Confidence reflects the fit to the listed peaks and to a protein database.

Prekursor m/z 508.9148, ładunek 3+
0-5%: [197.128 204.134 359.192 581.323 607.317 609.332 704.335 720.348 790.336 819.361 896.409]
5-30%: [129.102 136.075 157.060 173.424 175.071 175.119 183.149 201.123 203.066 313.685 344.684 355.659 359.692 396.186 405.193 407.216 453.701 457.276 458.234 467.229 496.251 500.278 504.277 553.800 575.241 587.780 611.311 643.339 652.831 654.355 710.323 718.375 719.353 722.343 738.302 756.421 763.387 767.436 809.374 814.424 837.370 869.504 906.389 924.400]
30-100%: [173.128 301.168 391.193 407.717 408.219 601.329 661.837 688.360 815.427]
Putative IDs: {"SDTDRYVSPLSER": "99%"}
Mods: none | Theoretical neutral mass: 1523.7216 Da | Matched intensity: 54% | Cleavages seen: 11 of 12 | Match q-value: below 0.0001 | Order not shown by the fragments: S11-E12
Peak annotations: {"136.075": "immonium Y", "173.128": "internal LS-28", "175.071": "a2", "175.119": "y1", "201.123": "internal LS", "203.066": "b2", "301.168": "y5^2+", "344.684": "y6^2+", "391.193": "y3", "453.701": "b8-18^2+", "504.277": "y4", "553.800": "y9^2+", "575.241": "b5", "601.329": "y5", "611.311": "y10^2+", "652.831": "y11-18^2+", "661.837": "y11^2+", "688.360": "y6", "719.353": "y12^2+", "738.302": "b6", "809.374": "a7", "819.361": "b7-18", "837.370": "b7", "896.409": "a8", "906.389": "b8-18", "924.400": "b8"}

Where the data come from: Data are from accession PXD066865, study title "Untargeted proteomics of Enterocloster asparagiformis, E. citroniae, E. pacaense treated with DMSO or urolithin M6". Recorded for this sample: material: cell lysate; treatment: vehicle (DMSO); time: 4 h. Proteolytic enzyme: trypsin. These spectra were measured on Orbitrap Fusion.